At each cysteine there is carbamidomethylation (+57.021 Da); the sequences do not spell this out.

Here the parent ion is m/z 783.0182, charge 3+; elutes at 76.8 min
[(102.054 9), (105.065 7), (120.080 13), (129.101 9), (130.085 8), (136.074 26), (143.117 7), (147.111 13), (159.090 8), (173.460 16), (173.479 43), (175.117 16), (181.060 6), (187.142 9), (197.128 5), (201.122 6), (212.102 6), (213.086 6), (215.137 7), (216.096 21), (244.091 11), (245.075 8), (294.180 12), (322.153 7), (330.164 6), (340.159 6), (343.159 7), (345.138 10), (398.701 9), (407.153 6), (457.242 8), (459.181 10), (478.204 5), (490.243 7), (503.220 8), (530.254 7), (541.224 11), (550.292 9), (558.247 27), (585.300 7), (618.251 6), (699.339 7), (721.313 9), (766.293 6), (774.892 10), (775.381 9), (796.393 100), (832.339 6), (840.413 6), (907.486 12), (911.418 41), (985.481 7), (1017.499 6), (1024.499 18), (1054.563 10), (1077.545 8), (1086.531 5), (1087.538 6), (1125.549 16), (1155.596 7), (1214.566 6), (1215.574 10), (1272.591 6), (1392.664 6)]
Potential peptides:
1. SQENVYGADEETLDPNQYFK	99%
Mods: none
Elemental formula: C102H147N25O39
Intensity explained: 65%
Bonds covered: 14 of 19
Protein match: Lysine--tRNA ligase (H4Q32_000966, A0ABQ8MH29)
Protein's organism: Labeo rohita
Measured neutral mass: 2346.033 Da
Residues the ladder does not order: S1-Q2, G7-E11
Labelled peaks:
[(102.054 9) = imm(E), (105.065 7) = ?, (120.080 13) = imm(F), (129.101 9) = y1-H2O, (130.085 8) = y1-NH3, (136.074 26) = imm(Y), (143.117 7) = ?, (147.111 13) = y1, (159.090 8) = ?, (173.460 16) = ?, (173.479 43) = ?, (175.117 16) = ?, (181.060 6) = ?, (187.142 9) = internal TL-CO, (197.128 5) = internal TL-H2O, (201.122 6) = ?, (212.102 6) = internal PN, (213.086 6) = internal DP, (215.137 7) = internal TL, (216.096 21) = b2, (244.091 11) = internal EN, (245.075 8) = internal DE, (294.180 12) = y2, (322.153 7) = ?, (330.164 6) = internal TLD, (340.159 6) = internal PNQ, (343.159 7) = internal ENV, (345.138 10) = b3, (398.701 9) = y6²⁺, (407.153 6) = internal YGAD, (457.242 8) = y3, (459.181 10) = b4, (478.204 5) = ?, (490.243 7) = ?, (503.220 8) = internal PNQY, (530.254 7) = a5, (541.224 11) = b5-NH3, (550.292 9) = ?, (558.247 27) = b5, (585.300 7) = y4, (618.251 6) = ?, (699.339 7) = y5, (721.313 9) = b6, (766.293 6) = ?, (774.892 10) = ?, (775.381 9) = ?, (796.393 100) = y6, (832.339 6) = b8-NH3, (840.413 6) = ?, (907.486 12) = ?, (911.418 41) = y7, (985.481 7) = ?, (1017.499 6) = ?, (1024.499 18) = y8, (1054.563 10) = ?, (1077.545 8) = ?, (1086.531 5) = ?, (1087.538 6) = ?, (1125.549 16) = y9, (1155.596 7) = ?, (1214.566 6) = ?, (1215.574 10) = ?, (1272.591 6) = ?, (1392.664 6) = ?]

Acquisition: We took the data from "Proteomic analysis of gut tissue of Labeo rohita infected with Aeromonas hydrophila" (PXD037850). Species: Labeo rohita. Sample conditions: material: intestine tissue; treatment: vehicle (PBS injection); time: 48 hours post infection. Enzyme: trypsin. Peptides were fragmented with HCD and the spectra were recorded on Orbitrap Fusion.